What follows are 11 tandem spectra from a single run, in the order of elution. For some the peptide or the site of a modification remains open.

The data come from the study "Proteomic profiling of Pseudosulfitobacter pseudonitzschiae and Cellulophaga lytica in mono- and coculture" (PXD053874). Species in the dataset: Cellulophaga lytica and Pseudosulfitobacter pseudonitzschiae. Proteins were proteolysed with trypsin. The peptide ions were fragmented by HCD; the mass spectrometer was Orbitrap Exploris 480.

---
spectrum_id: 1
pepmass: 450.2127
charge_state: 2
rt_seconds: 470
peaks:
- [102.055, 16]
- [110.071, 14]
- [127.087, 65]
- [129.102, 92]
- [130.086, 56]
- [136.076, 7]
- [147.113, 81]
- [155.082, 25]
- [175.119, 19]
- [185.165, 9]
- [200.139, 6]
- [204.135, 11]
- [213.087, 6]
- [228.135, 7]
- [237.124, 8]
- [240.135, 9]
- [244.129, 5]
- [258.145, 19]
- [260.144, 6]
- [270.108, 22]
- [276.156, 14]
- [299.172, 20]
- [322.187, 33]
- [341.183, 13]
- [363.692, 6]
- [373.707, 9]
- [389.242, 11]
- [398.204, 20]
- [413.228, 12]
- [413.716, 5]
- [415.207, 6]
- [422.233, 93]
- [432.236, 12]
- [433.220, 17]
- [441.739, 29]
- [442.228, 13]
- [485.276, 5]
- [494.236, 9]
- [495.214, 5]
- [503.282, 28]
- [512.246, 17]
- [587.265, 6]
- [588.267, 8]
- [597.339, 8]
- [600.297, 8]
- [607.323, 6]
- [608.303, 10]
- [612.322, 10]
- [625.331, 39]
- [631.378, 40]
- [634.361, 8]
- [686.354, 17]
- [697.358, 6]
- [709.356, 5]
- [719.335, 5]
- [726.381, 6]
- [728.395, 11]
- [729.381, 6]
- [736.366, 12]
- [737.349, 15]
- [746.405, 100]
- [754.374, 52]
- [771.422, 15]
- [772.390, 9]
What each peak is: none
Candidate: not identified

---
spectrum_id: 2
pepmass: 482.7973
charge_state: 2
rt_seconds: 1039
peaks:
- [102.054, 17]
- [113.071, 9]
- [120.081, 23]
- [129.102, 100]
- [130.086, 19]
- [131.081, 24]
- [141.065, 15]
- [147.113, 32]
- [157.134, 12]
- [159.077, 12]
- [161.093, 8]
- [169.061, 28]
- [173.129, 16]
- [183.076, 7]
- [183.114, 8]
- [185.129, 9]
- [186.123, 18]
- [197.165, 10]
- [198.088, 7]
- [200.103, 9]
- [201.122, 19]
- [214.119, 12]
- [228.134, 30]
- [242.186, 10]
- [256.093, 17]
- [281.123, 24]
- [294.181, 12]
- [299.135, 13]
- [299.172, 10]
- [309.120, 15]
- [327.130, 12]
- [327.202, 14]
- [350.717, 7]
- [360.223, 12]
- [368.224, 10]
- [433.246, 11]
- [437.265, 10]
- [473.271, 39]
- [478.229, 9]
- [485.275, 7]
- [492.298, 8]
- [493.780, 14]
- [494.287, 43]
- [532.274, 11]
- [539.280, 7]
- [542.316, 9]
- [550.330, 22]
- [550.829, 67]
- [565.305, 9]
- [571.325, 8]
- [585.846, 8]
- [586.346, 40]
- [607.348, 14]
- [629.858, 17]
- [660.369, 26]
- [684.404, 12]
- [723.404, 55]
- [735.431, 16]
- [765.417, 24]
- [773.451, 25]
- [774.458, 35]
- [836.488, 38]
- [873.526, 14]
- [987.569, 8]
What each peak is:
ion	m/z
y1	147.113
y3	360.223
y6	723.404
y7	836.488
b2	242.186
y1-H2O	129.102
y1-NH3	130.086
b5-H2O^2	294.181
Candidate: KLSYINVK
Match confidence: 0.70
Also possible: something unlisted - 0.30

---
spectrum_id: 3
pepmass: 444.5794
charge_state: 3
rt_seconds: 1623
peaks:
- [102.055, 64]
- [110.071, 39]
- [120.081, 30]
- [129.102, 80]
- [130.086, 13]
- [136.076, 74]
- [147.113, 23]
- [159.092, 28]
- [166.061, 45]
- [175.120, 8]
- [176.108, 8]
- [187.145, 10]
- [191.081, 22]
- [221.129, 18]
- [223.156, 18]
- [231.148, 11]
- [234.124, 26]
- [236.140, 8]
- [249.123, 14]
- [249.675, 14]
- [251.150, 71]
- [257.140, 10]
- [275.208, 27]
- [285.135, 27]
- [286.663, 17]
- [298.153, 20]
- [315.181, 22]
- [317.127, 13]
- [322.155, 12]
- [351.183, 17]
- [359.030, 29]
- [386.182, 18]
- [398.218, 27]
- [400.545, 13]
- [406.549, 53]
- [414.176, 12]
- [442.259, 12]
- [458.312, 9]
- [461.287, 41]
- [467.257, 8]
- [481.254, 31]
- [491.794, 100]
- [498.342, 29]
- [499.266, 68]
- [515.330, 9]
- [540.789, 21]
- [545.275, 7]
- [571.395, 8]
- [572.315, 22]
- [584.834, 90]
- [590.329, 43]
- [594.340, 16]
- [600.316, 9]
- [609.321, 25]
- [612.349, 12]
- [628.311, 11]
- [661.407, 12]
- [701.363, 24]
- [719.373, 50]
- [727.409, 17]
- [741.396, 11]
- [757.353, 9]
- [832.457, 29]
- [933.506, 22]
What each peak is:
ion	m/z
y1	175.120
y4	515.330
y6	727.409
y7^2	442.259
y8^2	491.794
y9^2	584.834
y5-H2O	612.349
a2	322.155
immonium Y	136.076
immonium W	159.092
Candidate: YWVRPDIINR
Match confidence: 0.90
Formula: C62H94N18O15 | Source protein: FAD-dependent pyridine nucleotide-disulfide oxidoreductase (Celly_2031, F0RDU2)
Likely co-fragmented peptide: IHFTLEEWKK, charge 3, m/z 444.24; its peaks: y1 147.113, b2 251.150, y2 275.208, b3 398.218, y3 461.287, b4 499.266, y4 590.329, y5 719.373, b6 741.396, y6 832.457, y7 933.506

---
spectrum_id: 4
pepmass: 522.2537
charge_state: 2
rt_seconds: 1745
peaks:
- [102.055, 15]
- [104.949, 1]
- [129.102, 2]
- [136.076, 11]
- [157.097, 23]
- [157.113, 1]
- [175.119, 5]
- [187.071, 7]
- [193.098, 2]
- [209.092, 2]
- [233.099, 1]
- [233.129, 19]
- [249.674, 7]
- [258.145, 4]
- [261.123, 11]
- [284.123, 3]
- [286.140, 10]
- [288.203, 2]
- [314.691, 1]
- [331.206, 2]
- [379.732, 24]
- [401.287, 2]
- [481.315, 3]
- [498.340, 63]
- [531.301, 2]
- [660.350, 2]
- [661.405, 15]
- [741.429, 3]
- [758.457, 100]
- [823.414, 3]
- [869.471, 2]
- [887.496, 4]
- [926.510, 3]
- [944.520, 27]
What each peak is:
ion	m/z
y1	175.119
y4	531.301
y5	660.350
y6	823.414
a2	193.098
immonium E	102.055
immonium Y	136.076
Candidate: GYYEVWAR
Match confidence: 0.80
Also possible: something unlisted - 0.20

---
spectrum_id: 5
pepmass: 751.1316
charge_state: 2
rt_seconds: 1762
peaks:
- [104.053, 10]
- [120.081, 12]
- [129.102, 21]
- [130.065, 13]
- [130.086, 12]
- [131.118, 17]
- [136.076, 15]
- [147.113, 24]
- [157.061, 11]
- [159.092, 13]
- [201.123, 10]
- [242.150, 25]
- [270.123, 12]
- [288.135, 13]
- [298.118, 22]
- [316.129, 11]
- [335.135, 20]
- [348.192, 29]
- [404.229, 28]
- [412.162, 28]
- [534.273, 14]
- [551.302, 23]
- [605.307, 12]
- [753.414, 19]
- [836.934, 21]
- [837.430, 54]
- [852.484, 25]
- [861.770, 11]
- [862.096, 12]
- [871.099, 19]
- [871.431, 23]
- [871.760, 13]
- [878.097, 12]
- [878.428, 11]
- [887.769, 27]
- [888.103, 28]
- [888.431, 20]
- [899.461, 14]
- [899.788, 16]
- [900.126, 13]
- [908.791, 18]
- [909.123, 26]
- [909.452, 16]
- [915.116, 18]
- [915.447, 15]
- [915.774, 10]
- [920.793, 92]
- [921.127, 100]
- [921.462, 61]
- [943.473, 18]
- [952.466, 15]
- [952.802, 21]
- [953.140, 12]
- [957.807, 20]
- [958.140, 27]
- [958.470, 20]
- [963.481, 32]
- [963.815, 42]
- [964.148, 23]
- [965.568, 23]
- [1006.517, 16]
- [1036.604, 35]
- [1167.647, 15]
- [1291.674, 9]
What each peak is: none
Candidate: not identified
A peptide near this m/z would explain some peaks: GNYMAIVYDSKLK, charge 2, m/z 751.39; its peaks: y1 147.113, b3 335.135, y6 753.414, y7 852.484, y8 965.568, y9 1036.604, y10 1167.647

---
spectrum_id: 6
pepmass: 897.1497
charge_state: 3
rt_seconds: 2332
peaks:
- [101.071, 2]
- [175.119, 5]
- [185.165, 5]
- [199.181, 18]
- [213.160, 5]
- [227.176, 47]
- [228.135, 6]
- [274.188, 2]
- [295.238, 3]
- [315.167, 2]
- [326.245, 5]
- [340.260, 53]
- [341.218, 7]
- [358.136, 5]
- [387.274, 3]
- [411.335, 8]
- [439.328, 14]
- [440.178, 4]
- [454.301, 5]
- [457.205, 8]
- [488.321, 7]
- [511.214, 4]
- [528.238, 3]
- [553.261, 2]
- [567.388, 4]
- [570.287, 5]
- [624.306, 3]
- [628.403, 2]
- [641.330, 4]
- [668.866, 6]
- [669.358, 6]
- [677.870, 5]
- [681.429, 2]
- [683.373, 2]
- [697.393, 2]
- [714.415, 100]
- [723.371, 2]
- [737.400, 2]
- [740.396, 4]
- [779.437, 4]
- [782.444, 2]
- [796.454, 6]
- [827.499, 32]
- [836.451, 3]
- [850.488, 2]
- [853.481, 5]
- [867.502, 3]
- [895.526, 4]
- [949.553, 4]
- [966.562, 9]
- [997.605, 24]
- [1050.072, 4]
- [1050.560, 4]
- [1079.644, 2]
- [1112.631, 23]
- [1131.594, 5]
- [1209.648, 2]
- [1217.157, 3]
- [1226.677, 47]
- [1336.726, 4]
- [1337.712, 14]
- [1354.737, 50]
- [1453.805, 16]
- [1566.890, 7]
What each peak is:
ion	m/z
y6	628.403
y19^2	1050.072
y20^2	1131.594
b4	315.167
y14-NH3^2	796.454
y15-H2O^2	853.481
Candidate: SGIGLYGFGNDAKYDVYLKPIASLK
Match confidence: 0.60
Also possible: something unlisted - 0.40
Likely co-fragmented peptide: IILVQNDVALPETLVR, charge 2, m/z 897.03; its peaks: y1 175.119, b2 227.176, y2 274.188, b3 340.260, y3 387.274, b4 439.328, y4 488.321, b5 567.388, b6 681.429, y6 714.415, y7 827.499, b8 895.526, b9 966.562, y9 997.605, b10 1079.644, y10 1112.631, y11 1226.677, y12 1354.737, y13 1453.805, y14 1566.890

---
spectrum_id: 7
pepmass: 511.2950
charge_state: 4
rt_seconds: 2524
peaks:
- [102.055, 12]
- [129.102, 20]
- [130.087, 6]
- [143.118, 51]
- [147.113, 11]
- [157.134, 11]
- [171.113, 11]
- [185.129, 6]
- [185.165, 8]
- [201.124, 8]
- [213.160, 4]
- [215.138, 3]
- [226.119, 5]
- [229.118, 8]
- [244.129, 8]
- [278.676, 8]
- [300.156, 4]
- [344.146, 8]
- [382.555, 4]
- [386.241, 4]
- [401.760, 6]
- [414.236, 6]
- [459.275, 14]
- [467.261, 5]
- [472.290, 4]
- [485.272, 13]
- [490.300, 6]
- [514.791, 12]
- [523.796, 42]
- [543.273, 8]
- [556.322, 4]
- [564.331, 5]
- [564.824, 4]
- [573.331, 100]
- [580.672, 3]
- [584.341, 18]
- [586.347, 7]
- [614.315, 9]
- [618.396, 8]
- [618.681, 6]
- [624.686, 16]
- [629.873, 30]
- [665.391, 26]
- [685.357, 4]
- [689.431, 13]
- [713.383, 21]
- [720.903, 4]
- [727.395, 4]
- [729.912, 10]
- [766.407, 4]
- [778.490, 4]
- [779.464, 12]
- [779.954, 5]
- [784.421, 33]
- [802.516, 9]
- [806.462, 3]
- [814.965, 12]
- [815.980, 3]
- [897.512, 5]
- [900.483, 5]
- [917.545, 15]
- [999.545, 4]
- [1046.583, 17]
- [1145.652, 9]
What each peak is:
ion	m/z
y5	614.315
y6	727.395
y7	784.421
y8	897.512
y10^2	556.322
y12^2	665.391
y16^3	586.347
b11	1145.652
b11^2	573.331
b12^2	629.873
y7-H2O	766.407
b11-H2O^2	564.331
b11-NH3^2	564.824
a2	129.102
int. GIE	300.156
immonium E	102.055
Candidate: VGEVIKSAFTLLGIEVPNR
Match confidence: 0.55
Also possible: something unlisted - 0.45

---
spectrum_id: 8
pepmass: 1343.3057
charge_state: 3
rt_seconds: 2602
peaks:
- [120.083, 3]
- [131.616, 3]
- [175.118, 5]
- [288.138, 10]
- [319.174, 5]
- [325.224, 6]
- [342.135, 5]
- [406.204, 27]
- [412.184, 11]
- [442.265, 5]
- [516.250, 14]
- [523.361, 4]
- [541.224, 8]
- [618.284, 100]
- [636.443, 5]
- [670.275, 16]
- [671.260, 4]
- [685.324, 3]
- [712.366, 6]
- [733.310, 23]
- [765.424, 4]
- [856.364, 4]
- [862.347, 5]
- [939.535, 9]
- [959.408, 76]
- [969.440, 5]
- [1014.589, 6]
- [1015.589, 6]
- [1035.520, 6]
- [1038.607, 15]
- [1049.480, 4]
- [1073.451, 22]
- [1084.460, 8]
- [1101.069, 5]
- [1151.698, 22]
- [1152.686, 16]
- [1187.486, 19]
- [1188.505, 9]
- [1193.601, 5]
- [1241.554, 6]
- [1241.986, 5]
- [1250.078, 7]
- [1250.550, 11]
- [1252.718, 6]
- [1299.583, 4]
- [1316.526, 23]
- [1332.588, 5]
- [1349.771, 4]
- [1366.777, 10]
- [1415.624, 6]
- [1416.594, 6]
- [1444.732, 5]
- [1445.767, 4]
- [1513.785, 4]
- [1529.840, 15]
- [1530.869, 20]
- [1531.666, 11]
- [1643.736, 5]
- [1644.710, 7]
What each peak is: none
Candidate: unassigned

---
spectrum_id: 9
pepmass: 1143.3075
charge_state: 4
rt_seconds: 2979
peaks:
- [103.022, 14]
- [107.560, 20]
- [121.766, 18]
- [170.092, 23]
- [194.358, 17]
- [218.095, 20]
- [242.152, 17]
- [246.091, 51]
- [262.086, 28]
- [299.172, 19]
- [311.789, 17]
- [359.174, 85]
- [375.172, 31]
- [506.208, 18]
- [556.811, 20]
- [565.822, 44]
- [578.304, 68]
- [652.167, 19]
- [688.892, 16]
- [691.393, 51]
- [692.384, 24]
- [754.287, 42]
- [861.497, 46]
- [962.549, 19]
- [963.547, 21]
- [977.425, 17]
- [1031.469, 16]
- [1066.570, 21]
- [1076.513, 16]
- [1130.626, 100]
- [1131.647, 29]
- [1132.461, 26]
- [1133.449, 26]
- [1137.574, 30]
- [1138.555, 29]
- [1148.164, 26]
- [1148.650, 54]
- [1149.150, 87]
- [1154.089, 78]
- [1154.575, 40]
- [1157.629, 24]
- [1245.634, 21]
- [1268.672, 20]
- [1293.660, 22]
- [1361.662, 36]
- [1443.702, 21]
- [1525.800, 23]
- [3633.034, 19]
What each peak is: none
Candidate: unassigned

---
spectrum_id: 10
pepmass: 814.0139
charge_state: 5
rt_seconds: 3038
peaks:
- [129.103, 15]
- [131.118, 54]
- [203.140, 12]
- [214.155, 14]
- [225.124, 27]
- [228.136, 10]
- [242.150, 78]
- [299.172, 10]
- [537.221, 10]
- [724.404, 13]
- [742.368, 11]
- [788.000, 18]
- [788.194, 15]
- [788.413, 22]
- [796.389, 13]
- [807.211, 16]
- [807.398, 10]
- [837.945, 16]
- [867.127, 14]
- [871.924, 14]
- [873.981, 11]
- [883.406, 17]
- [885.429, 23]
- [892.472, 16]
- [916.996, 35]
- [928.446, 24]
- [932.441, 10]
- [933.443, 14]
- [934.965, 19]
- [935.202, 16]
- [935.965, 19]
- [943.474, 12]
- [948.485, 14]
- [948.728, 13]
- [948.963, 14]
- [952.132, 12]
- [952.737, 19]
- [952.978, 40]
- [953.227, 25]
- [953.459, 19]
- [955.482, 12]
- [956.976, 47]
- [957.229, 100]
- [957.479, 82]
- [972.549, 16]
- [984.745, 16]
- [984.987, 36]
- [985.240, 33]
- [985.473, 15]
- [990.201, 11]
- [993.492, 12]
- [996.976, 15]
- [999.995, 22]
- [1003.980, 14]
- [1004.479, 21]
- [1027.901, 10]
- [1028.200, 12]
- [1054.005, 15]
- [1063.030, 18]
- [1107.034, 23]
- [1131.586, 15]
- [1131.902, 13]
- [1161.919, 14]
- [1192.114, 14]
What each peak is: none
Candidate: no peptide assigned

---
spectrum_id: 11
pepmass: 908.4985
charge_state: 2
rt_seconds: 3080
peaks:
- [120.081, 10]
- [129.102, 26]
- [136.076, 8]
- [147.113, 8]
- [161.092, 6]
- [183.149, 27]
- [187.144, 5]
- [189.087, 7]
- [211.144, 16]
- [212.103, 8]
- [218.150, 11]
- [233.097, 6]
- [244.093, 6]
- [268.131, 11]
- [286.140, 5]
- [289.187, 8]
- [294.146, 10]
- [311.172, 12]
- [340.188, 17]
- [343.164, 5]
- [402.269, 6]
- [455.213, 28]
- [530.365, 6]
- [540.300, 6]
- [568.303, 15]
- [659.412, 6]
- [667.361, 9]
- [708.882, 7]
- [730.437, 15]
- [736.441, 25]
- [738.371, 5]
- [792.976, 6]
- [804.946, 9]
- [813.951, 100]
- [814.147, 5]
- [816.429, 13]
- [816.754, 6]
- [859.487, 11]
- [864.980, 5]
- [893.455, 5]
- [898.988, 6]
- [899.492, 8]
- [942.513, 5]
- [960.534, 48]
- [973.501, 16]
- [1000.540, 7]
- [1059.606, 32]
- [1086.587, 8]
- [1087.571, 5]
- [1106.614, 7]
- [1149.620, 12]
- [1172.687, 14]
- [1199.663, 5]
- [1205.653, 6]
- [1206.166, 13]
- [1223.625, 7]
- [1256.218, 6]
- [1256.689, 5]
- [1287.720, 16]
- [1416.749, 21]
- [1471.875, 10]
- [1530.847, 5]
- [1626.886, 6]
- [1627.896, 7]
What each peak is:
ion	m/z
y1	147.113
y2	218.150
y3	289.187
y4	402.269
y5	530.365
y6	659.412
y7	730.437
y8	859.487
y9	960.534
y10	1059.606
y11	1172.687
y12	1287.720
y13	1416.749
y13^2	708.882
y15	1626.886
y15^2	813.951
b2	189.087
b3	286.140
y1-H2O	129.102
y9-H2O	942.513
y15-H2O^2	804.946
b3-H2O	268.131
b7-H2O	738.371
a2	161.092
precursor-H2O^2	898.988
int. PI-CO	183.149
int. PI	211.144
int. PIE	340.188
int. PIED	455.213
precursor-H2O^2 M+1	899.492
y15 M+1	1627.896
Candidate: STPIEDLVTEAEKLAAK picked at isotope +1
Match confidence: 0.90
Formula: C79H135N19O29